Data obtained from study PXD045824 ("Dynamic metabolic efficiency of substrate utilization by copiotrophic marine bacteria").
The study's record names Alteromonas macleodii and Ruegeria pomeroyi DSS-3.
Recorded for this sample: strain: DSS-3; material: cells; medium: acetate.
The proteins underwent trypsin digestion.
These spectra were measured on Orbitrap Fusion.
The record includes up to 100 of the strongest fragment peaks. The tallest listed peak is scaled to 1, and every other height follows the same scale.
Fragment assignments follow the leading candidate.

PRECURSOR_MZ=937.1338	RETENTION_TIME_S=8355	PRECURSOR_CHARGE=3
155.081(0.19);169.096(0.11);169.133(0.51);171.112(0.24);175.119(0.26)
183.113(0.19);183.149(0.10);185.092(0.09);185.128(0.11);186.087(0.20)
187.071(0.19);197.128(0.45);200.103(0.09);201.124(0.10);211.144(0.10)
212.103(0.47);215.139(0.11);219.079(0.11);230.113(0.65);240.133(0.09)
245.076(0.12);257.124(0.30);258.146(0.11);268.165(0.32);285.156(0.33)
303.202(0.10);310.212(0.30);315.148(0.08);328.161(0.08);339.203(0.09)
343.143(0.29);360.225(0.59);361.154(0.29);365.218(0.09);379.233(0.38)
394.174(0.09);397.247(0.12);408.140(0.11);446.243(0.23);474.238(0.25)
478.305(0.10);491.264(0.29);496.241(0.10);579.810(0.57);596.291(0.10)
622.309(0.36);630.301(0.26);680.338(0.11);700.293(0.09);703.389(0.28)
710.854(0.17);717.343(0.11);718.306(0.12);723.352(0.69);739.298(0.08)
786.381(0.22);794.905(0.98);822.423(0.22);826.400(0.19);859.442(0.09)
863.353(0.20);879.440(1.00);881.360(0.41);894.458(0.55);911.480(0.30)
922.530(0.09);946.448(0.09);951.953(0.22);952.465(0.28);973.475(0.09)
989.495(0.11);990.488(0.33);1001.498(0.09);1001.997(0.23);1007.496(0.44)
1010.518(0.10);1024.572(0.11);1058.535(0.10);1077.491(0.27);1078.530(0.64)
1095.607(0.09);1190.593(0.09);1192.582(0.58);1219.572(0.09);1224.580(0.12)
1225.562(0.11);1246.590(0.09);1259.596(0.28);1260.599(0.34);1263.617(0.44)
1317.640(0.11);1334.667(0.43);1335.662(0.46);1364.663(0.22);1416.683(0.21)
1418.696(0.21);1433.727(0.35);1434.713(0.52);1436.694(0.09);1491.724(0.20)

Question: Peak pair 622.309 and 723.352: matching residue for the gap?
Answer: That is a gap of 101.043, so it matches threonine (T) (residue mass 101.048).

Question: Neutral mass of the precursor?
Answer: 2808.380 Da, which is the difference m/z − 1.00728 multiplied by 3.

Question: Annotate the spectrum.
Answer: 303.202: y3+ +GVK; 360.225: y4+ +G; 491.264: y5+ +M; 622.309: y6+ +M; 723.352: y7+ +T; 822.423: y8+ +V; 879.440: y9+ +G; 1007.496: y10+ +Q; 1078.530: y11+ +A; 1192.582: y12+ +N; 1263.617: y13+ +A; 1334.667: y14+ +A; 1433.727: y15+ +V; 230.113: b3+ +AAS; 361.154: b4+ +M; 474.238: b5+ +I; 718.306: b7+ +DE; 881.360: b8+ +Y; 1077.491: b10+ +PV; 989.495: y10-H2O+; 990.488: y10-NH3+; 1246.590: y13-NH3+; 1317.640: y14-NH3+; 1416.683: y15-NH3+; 212.103: b3-H2O+; 343.143: b4-H2O+; 700.293: b7-H2O+; 863.353: b8-H2O+; 1259.596: b12-H2O+; 446.243: a5+; 169.133: PV-CO internal; 171.112: VA internal; 183.113: LS-H2O internal; 186.087: AN internal; 197.128: PV internal; 200.103: AQ internal; 201.124: LS internal; 219.079: SM internal; 240.133: GVT-H2O internal; 245.076: DE internal; 257.124: AAN internal; 258.146: GVT internal; 285.156: QGV internal; 310.212: PVL internal; 328.161: AANA internal; 408.140: DEY internal; 1260.599: b12-H2O+ 13C; 1335.662: y14+ 13C

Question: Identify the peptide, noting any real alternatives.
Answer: AASMIDEYPVLSVVAANAQGVTMMGGVK (confidence 99%)

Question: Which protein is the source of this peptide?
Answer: 3-phosphoshikimate 1-carboxyvinyltransferase (aroA, Q5LLK7, Ruegeria pomeroyi), residues 322 to 349.

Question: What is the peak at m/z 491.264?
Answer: Peak m/z 491.264 -> y5+: the last 5 residues (MGGVK), charge 1+.

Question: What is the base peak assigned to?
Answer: The peak at m/z 879.440 is assigned to y9+, which represents the last 9 residues (GVTMMGGVK), charge 1+.

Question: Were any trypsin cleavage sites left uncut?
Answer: No missed cleavages.